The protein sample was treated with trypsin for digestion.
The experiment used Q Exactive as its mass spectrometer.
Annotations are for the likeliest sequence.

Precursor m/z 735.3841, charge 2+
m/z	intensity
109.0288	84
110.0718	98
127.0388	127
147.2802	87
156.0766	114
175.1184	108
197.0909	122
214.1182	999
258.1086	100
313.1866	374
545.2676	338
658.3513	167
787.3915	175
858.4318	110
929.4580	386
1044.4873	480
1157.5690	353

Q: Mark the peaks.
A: 175.12: y(1) +R | 545.27: y(5) | 658.35: y(6) +L | 787.39: y(7) +E | 858.43: y(8) +A | 929.46: y(9) +A | 1044.49: y(10) +D | 1157.57: y(11) +L | 214.12: b(2) +VN | 313.19: b(3) +V | 197.09: b(2)-NH3 | 258.11: int. DAA

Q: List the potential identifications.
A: {"VNVLDAAELPSADR": "99%"}

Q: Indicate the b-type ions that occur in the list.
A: b2 and b3.